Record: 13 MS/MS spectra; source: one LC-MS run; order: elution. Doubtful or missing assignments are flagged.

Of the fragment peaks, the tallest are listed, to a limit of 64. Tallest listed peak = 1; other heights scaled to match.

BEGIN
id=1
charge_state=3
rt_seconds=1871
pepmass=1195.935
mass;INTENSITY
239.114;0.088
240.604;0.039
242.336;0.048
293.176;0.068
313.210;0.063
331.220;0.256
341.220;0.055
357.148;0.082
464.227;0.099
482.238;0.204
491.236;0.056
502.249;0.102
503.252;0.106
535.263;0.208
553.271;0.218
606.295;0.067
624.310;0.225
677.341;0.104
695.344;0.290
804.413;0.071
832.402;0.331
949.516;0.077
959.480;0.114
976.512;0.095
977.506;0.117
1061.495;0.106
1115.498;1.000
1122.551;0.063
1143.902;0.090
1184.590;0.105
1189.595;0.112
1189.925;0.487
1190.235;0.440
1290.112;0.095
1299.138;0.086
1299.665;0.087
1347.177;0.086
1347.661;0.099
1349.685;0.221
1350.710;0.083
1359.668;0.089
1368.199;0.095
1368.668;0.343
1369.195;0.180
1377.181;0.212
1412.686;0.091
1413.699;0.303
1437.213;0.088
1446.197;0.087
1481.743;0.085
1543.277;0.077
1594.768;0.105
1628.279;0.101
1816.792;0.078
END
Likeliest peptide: AATHTAAAHPAATTASSARPATAPVWEAAASGNADRR at M+1 (0.60) or anything else (0.40)
Neutral mass: 3584.783 Da (M+1 peak)
Fragment matches: 239.114 [internal TH], 313.210 [y2-H2O], 331.220 [y2], 464.227 [b5-H2O], 482.238 [b5], 535.263 [b6-H2O], 553.271 [b6], 606.295 [b7-H2O], 624.310 [b7], 677.341 [b8-H2O], 695.344 [b8], 804.413 [a9], 832.402 [b9], 1189.595 [prec-H2O^3], 1189.925 [prec-NH3^3], 1299.138 [b27^2], 1368.668 [y28-NH3^2], 1377.181 [y28^2], 1437.213 [y29-NH3^2], 1543.277 [y32-H2O^2]

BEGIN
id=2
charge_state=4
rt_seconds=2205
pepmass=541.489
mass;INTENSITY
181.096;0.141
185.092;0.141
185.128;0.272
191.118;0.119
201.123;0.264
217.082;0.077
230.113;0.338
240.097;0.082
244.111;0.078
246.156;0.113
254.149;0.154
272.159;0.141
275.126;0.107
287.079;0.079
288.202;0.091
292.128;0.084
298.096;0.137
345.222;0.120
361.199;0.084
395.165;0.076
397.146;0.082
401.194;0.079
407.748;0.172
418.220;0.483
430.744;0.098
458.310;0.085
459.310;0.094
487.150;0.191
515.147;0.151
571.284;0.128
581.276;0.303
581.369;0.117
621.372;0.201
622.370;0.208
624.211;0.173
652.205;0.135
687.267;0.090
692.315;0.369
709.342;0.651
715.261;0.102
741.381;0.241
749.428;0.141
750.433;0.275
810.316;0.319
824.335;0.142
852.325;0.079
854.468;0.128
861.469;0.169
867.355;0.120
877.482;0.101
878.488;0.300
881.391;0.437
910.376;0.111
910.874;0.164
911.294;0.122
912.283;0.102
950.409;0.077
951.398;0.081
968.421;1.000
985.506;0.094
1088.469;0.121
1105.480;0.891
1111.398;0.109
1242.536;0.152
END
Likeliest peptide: SAALSLGC[+57.0215]C[+57.0215]HHSGDQYGWR at M+1 (0.99)
Bonds covered: 10 of 18 | Neutral mass: 2161.927 Da (M+1 peak)
Fragment matches: 185.128 [internal AL], 201.123 [internal LS], 230.113 [b3], 254.149 [internal ALS-H2O], 272.159 [internal ALS], 275.126 [internal HH], 292.128 [internal QY], 298.096 [internal C[+57.0215]H], 361.199 [y2], 397.146 [internal HSGD], 401.194 [y3-NH3], 418.220 [y3], 515.147 [internal GC[+57.0215]C[+57.0215]H], 709.342 [y5], 810.316 [y13^2], 881.391 [y7], 910.376 [y15^2], 910.874 [y15^2 13C], 950.409 [y8-H2O], 951.398 [y8-NH3], 968.421 [y8], 1105.480 [y9], 1242.536 [y10]

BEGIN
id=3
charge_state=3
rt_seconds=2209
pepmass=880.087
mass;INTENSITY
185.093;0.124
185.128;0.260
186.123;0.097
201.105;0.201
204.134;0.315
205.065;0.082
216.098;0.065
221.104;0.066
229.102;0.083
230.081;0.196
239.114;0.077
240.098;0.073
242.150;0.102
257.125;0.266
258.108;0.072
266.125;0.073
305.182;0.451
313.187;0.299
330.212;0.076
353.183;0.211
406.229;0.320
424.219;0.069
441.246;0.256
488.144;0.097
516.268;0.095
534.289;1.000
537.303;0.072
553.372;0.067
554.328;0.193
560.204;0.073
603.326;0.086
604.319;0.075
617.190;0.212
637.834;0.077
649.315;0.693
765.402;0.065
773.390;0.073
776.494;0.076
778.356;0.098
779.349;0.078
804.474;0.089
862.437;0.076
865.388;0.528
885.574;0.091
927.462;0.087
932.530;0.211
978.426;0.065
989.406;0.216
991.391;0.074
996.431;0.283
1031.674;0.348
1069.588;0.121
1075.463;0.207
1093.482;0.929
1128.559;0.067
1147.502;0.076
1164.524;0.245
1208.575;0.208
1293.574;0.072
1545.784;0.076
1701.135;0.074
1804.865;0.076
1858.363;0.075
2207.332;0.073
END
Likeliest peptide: ALQQLLHQHGM[+15.9949]AEAPMSEN[+0.9840]GATTGK at M+1 (0.90)
Bonds covered: 17 of 24 | Neutral mass: 2637.239 Da (M+1 peak)
Fragment matches: 185.128 [b2], 186.123 [y2-H2O], 201.105 [internal PM-CO], 204.134 [y2], 205.065 [internal GM[+15.9949]], 229.102 [internal PM], 242.150 [internal LQ], 257.125 [internal QQ], 266.125 [internal HQ], 305.182 [y3], 313.187 [b3], 406.229 [y4], 424.219 [b4-NH3], 441.246 [b4], 516.268 [internal LHQH], 534.289 [y6], 537.303 [b5-NH3], 554.328 [b5], 560.204 [internal PMSEN[+0.9840]], 649.315 [y7], 778.356 [y8], 804.474 [b7], 865.388 [y9], 932.530 [b8], 978.426 [y10-H2O], 996.431 [y10], 1069.588 [b9], 1075.463 [y11-H2O], 1093.482 [y11], 1147.502 [y12-NH3], 1164.524 [y12]

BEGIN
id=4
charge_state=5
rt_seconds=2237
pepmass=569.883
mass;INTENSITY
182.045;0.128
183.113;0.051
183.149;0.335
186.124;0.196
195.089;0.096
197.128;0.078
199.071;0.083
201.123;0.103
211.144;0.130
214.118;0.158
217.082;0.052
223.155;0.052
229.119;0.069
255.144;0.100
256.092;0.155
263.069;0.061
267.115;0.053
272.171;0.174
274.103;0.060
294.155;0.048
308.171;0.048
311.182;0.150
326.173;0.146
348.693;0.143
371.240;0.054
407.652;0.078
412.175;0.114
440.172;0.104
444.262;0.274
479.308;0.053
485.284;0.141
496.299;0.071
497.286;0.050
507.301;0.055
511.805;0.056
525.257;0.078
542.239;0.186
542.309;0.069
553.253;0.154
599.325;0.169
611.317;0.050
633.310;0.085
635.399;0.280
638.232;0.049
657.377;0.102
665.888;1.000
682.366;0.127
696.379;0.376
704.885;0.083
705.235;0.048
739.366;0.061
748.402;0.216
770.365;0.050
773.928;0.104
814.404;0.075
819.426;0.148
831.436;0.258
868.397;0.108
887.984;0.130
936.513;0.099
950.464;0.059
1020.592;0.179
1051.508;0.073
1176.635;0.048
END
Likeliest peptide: GTDMGGM[+15.9949]GHLPLDTDPGRPVKPNNVPR at M+1 (0.60) or GTDM[+15.9949]GGMGHLPLDTDPGRPVKPNNVPR at M+1 (0.25)
The doubt is over which residue is modified.
Neutral mass: 2844.379 Da (M+1 peak)
Fragment matches for the leading candidate: 183.149 [internal LP-CO], 186.124 [y3^2], 195.089 [internal GH], 197.128 [internal PV], 199.071 [internal TD-H2O], 201.123 [internal LD-CO], 211.144 [internal LP], 214.118 [internal NV], 217.082 [internal TD], 229.119 [internal LD], 255.144 [y2-NH3], 256.092 [b3-H2O], 272.171 [y2], 274.103 [b3], 308.171 [internal GHL], 311.182 [internal PGR], 326.173 [internal PLD], 348.693 [y6^2], 371.240 [y3], 444.262 [y12^3], 485.284 [y4], 507.301 [internal PGRPV], 599.325 [y5], 635.399 [internal PGRPVK], 657.377 [y12-NH3^2], 665.888 [y12^2], 696.379 [y6], 705.235 [b8-H2O], 773.928 [y14^2], 831.436 [y15^2], 887.984 [y16^2], 936.513 [y17^2], 1020.592 [y9]

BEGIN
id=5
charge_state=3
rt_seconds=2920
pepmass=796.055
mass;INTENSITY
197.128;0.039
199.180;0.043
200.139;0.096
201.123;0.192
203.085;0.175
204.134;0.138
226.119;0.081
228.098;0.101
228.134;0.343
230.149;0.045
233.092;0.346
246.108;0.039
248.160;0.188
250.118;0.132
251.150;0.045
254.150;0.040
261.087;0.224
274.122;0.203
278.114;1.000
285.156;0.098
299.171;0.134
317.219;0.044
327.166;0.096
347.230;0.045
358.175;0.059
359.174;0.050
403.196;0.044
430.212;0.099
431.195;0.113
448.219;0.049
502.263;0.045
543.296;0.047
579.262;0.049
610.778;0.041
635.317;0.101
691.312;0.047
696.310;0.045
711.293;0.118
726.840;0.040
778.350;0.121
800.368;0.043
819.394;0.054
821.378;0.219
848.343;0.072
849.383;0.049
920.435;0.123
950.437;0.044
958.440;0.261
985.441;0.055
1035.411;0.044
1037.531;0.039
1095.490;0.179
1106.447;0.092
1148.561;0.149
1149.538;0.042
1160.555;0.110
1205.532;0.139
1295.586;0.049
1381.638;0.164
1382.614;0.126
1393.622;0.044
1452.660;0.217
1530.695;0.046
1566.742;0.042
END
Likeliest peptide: YNIGVAMAIASAQHHGEC[+57.0215]GAVTK at M+1 (0.90)
Bonds covered: 10 of 22 | Neutral mass: 2385.143 Da (M+1 peak)
Fragment matches: 200.139 [internal NI-CO], 201.123 [y4-NH3^2], 203.085 [internal AM], 228.134 [internal NI], 230.149 [y2-H2O], 248.160 [y2], 250.118 [a2], 261.087 [b2-NH3], 274.122 [internal AMA], 278.114 [b2], 285.156 [internal NIG], 347.230 [y3], 359.174 [internal GVAM], 430.212 [b4-H2O], 431.195 [b4-NH3], 448.219 [b4], 635.317 [y6], 691.312 [y13^2], 726.840 [y14^2], 821.378 [y8], 958.440 [y9], 1095.490 [y10], 1205.532 [y11-H2O], 1381.638 [y13], 1452.660 [y14]

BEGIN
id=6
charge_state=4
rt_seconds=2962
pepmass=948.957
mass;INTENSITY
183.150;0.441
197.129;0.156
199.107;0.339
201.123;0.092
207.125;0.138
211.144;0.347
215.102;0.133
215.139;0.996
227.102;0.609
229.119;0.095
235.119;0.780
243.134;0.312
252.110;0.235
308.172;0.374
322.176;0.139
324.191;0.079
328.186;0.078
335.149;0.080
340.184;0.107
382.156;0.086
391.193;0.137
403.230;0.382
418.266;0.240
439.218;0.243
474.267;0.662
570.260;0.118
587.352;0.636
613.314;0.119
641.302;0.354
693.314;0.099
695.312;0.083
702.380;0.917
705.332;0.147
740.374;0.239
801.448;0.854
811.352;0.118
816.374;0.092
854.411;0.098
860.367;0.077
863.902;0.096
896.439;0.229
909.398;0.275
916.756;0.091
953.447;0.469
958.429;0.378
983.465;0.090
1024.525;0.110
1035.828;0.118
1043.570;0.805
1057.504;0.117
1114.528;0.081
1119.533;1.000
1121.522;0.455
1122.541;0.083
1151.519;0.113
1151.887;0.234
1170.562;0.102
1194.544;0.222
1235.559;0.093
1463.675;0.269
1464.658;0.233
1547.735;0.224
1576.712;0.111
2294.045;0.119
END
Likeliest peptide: LPEPHNLQDLSERLEDDRSPQQHVFYQESER at M+1 (0.85) or anything else (0.15)
Bonds covered: 10 of 30 | Neutral mass: 3791.799 Da (M+1 peak)
Fragment matches: 183.150 [a2], 211.144 [b2], 252.110 [y4-NH3^2], 322.176 [b3-H2O], 340.184 [b3], 391.193 [y3], 811.352 [y6], 916.756 [y22^3], 953.447 [y15^2], 958.429 [y7], 1057.504 [y8], 1114.528 [b19-NH3^2], 1194.544 [y9], 1547.735 [y12]

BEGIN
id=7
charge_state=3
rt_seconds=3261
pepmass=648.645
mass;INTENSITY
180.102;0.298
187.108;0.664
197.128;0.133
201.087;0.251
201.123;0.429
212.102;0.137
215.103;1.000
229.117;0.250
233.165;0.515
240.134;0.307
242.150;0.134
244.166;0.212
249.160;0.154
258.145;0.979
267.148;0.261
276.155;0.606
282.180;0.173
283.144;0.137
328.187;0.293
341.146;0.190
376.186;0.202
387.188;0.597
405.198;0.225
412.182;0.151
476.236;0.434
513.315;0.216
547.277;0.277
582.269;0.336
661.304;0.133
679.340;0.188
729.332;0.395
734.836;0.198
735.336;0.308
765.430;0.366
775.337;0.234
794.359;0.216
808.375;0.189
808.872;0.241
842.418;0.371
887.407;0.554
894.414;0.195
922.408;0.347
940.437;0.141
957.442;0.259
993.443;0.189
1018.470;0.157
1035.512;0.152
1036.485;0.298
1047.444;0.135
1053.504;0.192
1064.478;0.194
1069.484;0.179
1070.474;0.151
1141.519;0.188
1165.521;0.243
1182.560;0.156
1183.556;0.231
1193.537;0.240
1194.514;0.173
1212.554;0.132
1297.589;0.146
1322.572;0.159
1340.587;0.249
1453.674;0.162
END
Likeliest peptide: VDLFFYRDPNEAAEEK at M+1 (0.99)
Bonds covered: 9 of 15 | Neutral mass: 1942.913 Da (M+1 peak)
Fragment matches: 187.108 [a2], 215.103 [b2], 258.145 [y2-H2O], 276.155 [y2], 328.187 [b3], 341.146 [internal PNE], 376.186 [internal DLF], 387.188 [y3-H2O], 405.198 [y3], 412.182 [internal PNEA], 476.236 [y4], 547.277 [y5], 582.269 [internal FYRD], 661.304 [y11^2], 734.836 [y12^2], 735.336 [y12^2 13C], 808.375 [y13^2], 808.872 [y13^2 13C], 887.407 [y8], 1141.519 [y10-NH3]

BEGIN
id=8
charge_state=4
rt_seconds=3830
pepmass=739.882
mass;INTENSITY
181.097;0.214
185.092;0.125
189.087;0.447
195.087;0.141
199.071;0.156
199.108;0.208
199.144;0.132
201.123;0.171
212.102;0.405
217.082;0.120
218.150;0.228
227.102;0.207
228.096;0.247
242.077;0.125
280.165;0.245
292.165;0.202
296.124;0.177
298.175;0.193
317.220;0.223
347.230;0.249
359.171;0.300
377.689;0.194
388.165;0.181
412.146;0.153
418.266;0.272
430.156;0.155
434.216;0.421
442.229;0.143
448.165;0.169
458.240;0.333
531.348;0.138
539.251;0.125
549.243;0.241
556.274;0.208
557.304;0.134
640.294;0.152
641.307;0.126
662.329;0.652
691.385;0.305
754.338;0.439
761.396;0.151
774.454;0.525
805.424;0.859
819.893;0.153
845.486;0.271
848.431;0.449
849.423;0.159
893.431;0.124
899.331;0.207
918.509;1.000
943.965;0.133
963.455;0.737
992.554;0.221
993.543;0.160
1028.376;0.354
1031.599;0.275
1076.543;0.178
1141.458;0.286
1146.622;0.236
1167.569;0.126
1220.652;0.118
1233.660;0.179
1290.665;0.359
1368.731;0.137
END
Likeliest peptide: ESPSEKNPEPTVYKFEVFAPNFVVAK at M+3 (0.90)
Bonds covered: 6 of 25 | Neutral mass: 2955.499 Da (M+3 peak)
Fragment matches: 189.087 [a2], 199.071 [b2-H2O], 201.123 [y2-NH3], 217.082 [b2], 218.150 [y2], 280.165 [internal PTV-H2O], 296.124 [b3-H2O], 298.175 [internal PTV], 317.220 [y3], 359.171 [internal PNF], 442.229 [internal PSEK], 458.240 [internal PNFV], 539.251 [b10-H2O^2], 556.274 [internal PSEKN], 557.304 [internal PNFVV], 640.294 [b6-H2O], 754.338 [b7-H2O], 774.454 [y7], 845.486 [y8], 992.554 [y9]

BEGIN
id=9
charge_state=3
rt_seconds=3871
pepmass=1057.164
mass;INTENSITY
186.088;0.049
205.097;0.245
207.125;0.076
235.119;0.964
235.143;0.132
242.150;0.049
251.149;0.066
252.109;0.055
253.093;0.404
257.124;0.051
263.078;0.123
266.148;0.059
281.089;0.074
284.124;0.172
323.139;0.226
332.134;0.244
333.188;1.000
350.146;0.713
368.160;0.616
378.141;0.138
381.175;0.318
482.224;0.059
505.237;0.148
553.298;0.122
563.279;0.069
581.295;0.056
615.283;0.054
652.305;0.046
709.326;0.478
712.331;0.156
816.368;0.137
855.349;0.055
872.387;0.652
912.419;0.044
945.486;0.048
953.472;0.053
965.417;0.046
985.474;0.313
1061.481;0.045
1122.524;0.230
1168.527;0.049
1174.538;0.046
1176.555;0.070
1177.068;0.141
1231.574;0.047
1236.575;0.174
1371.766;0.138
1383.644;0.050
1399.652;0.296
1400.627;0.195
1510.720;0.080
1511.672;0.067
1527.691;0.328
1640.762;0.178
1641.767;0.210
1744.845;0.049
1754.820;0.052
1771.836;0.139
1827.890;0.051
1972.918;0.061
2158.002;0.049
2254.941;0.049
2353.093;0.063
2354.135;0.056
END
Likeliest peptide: GFYVPHDPPADTVMLQYNHLYGFGDGTR at M+2 (0.95)
Bonds covered: 14 of 27 | Neutral mass: 3168.470 Da (M+2 peak)
Fragment matches: 205.097 [b2], 207.125 [internal PH-CO], 235.119 [internal PH], 242.150 [internal LQ], 251.149 [internal HL], 252.109 [internal NH], 253.093 [internal HD], 266.148 [internal PPA], 284.124 [internal PAD], 333.188 [y3], 350.146 [b3-H2O], 368.160 [b3], 381.175 [internal DPPA], 482.224 [internal PPADT], 505.237 [y5], 581.295 [internal PPADTV], 615.283 [internal PADTVM], 652.305 [y6], 709.326 [y7], 816.368 [b7], 872.387 [y8], 985.474 [y9], 1122.524 [y10], 1176.555 [y21^2], 1236.575 [y11], 1527.691 [b14], 1771.836 [y15], 2158.002 [y19]

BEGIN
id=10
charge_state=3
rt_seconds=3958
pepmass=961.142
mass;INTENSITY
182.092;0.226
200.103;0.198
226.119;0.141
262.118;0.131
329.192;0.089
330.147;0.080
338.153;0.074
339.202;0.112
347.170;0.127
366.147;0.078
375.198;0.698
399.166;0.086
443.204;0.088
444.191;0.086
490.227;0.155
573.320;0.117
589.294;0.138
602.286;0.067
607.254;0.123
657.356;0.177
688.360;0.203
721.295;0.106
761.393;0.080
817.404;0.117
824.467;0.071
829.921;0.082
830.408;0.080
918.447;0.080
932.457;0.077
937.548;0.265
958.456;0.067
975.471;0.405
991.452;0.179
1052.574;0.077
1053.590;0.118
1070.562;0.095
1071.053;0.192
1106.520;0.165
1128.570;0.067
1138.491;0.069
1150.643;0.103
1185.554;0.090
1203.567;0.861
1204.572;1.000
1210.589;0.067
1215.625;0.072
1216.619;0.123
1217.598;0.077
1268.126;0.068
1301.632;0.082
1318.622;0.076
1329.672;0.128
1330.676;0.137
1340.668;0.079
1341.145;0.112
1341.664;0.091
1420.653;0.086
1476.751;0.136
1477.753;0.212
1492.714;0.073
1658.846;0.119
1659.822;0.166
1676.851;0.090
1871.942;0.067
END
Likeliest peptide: QAFNYDIRPQLLTDPMGTEVVDAER at M+3 (0.55) or QAFNYDIRPQ[+0.9840]LLTDPMGTEVVDAER at M+2 (0.45)
Deamidation and a 13C precursor both add about 1 Da.
Neutral mass: 2880.404 Da (M+3 peak)
Fragment matches for the leading candidate: 182.092 [b2-H2O], 200.103 [b2], 226.119 [internal PQ], 262.118 [internal FN], 330.147 [b3-NH3], 339.202 [internal PQL], 347.170 [b3], 375.198 [y3], 443.204 [b4-H2O], 444.191 [b4-NH3], 490.227 [y4], 589.294 [y5], 602.286 [y11^2], 607.254 [b5-NH3], 688.360 [y6], 721.295 [b6-H2O], 817.404 [y7], 829.921 [b14-NH3^2], 918.447 [y8], 958.456 [y9-NH3], 975.471 [y9], 991.452 [b8-NH3], 1070.562 [y19^2], 1106.520 [y10], 1185.554 [y11-H2O], 1203.567 [y11], 1204.572 [y11 13C], 1329.672 [b11-NH3], 1330.676 [b11-NH3 13C]

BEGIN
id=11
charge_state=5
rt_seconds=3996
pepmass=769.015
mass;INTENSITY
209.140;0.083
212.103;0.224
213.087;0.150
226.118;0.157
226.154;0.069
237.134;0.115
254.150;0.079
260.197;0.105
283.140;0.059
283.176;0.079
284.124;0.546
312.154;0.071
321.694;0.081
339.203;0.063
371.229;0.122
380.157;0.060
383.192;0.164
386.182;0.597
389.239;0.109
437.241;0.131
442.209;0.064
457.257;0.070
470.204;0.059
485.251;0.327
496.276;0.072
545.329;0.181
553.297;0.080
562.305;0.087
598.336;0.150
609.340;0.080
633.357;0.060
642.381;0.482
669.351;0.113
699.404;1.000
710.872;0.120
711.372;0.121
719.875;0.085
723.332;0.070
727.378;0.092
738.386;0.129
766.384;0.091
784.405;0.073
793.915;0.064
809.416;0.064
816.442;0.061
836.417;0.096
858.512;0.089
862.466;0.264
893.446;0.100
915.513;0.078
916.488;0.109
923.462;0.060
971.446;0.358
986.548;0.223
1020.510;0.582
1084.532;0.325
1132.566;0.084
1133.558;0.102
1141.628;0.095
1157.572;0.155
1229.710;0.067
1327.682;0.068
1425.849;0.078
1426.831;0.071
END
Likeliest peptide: TFHVIEEDLPQLTKPKPPLEPVPADWYGPGVELK at M+1 (0.90)
Bonds covered: 12 of 33 | Neutral mass: 3840.039 Da (M+1 peak)
Fragment matches: 209.140 [internal HV-CO], 212.103 [internal GPG], 226.118 [internal PQ], 226.154 [internal KP], 237.134 [internal HV], 254.150 [internal PGV], 260.197 [y2], 284.124 [internal PAD], 321.694 [y6^2], 339.203 [internal LPQ], 371.229 [y3-H2O], 383.192 [internal VPAD], 386.182 [b3], 389.239 [y3], 437.241 [internal PPLE], 457.257 [a4], 470.204 [internal PADW], 485.251 [b4], 496.276 [internal PGVEL], 545.329 [y5], 598.336 [b5], 633.357 [internal PPLEPV], 642.381 [y6], 699.404 [y7], 727.378 [b6], 862.466 [y8], 971.446 [b8], 1084.532 [b9]

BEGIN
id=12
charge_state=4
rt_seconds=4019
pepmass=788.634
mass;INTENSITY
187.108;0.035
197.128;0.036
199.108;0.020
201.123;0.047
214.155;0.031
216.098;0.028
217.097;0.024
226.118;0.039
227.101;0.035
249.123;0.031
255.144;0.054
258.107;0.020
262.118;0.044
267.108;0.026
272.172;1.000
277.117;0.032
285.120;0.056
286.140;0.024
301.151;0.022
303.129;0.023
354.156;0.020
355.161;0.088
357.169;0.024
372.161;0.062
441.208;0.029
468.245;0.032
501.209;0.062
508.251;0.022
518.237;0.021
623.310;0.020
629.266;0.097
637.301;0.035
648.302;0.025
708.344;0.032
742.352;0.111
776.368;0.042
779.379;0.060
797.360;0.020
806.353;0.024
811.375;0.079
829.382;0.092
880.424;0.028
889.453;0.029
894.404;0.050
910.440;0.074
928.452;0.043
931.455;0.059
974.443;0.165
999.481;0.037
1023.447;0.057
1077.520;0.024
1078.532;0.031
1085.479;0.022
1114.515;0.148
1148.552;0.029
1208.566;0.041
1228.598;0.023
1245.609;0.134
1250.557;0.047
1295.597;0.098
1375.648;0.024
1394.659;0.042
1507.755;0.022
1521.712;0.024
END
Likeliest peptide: AYHEQLSVADITNSVFEPAGMLTKC[+57.0215]DPR at M+2 (0.95)
Bonds covered: 15 of 27 | Neutral mass: 3150.507 Da (M+2 peak)
Fragment matches: 187.108 [internal SV], 199.108 [internal EP-CO], 201.123 [internal LS], 216.098 [internal TN], 217.097 [b2-H2O], 226.118 [internal PAG], 227.101 [internal EP], 249.123 [internal FE-CO], 255.144 [y2-NH3], 258.107 [internal EQ], 267.108 [internal HE], 272.172 [y2], 277.117 [internal FE], 285.120 [internal TNS-H2O], 286.140 [internal VAD], 301.151 [internal NSV], 303.129 [internal TNS], 354.156 [b3-H2O], 355.161 [internal EPAG], 372.161 [b3], 501.209 [b4], 508.251 [internal HEQL], 623.310 [y11^2], 629.266 [b5], 742.352 [b6], 776.368 [y6], 811.375 [b7-H2O], 829.382 [b7], 889.453 [y7], 910.440 [b8-H2O], 928.452 [b8], 999.481 [b9], 1077.520 [y9], 1078.532 [y9 13C], 1114.515 [b10], 1148.552 [y10], 1245.609 [y11], 1521.712 [y13]

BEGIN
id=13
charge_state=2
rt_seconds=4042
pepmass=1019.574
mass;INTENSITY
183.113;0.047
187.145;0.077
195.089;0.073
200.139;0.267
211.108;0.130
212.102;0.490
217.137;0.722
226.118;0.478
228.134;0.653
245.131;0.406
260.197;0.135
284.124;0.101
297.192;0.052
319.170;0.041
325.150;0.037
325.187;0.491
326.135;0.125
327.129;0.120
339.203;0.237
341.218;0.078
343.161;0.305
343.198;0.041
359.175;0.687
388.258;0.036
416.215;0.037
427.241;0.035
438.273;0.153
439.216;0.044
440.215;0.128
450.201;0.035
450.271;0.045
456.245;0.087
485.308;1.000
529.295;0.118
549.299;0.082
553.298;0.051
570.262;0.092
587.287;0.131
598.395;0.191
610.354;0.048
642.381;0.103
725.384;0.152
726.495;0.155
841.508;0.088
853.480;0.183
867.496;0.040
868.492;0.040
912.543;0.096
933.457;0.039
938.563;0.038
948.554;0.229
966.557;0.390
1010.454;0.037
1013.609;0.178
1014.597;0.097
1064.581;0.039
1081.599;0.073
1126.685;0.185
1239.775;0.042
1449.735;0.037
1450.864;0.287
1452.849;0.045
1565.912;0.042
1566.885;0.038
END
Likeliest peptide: MLNLDPNILTADKLPQIK at M+1 (0.99)
Bonds covered: 14 of 17 | Neutral mass: 2037.133 Da (M+1 peak)
Fragment matches: 200.139 [internal LN-CO], 212.102 [internal PN], 217.137 [a2], 226.118 [internal PQ], 228.134 [internal LN], 245.131 [b2], 260.197 [y2], 325.187 [internal PNI], 327.129 [internal DPN], 339.203 [internal LPQ], 341.218 [internal LNL], 343.161 [internal NLD], 359.175 [b3], 388.258 [y3], 416.215 [internal TADK], 438.273 [internal PNIL], 440.215 [internal NLDP], 456.245 [internal LNLD], 485.308 [y4], 570.262 [b5-NH3], 587.287 [b5], 598.395 [y5], 610.354 [internal PNILTA], 726.495 [y6], 841.508 [y7], 912.543 [y8], 1013.609 [y9], 1126.685 [y10], 1239.775 [y11], 1450.864 [y13], 1565.912 [y14]

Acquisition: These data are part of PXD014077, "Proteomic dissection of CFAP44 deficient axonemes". Species of origin: Leishmania mexicana MHOM/GT/2001/U1103. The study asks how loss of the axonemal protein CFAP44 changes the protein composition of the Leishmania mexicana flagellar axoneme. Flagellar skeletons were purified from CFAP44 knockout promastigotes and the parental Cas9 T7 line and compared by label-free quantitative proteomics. Conditions of this sample: strain: MHOM/GT/2001/U1103 Cas9 T7; material: flagellar skeletons (axonemes) of promastigotes; genotype: parental (Cas9 T7); extract: detergent- and salt-insoluble flagellar skeleton fraction. Digestion enzyme: trypsin. Data were collected with HCD fragmentation on Q Exactive.